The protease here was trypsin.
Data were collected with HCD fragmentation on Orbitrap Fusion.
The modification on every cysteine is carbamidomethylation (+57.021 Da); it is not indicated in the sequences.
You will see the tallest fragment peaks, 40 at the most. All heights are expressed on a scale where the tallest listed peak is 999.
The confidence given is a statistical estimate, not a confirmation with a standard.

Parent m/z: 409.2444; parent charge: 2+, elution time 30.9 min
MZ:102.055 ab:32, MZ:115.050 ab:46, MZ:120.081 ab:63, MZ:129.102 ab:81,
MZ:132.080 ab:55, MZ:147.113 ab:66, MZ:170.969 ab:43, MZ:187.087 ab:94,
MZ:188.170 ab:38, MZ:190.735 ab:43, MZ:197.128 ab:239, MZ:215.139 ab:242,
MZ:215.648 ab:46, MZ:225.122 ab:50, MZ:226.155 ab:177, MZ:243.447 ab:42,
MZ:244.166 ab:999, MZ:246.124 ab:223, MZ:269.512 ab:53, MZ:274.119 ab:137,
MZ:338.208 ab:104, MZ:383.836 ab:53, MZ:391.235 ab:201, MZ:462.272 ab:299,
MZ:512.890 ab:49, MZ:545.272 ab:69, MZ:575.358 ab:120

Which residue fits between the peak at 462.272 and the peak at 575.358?
Observed difference: 113.086. Matching residue: leucine or isoleucine (L/I). Residue mass: 113.084.

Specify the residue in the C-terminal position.
K, lysine.

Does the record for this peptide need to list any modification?
None to report.

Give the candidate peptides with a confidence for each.
  ELIAFPK (confidence 0.99)

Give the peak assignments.
y1 at 147.113 | y2 at 244.166 | y3 at 391.235 | y4 at 462.272 | y5 at 575.358 | y1-H2O at 129.102 | y2-H2O at 226.155 | b2-H2O at 225.122 | b3-H2O at 338.208 | a1 at 102.055 | a2 at 215.139 | imm. F at 120.081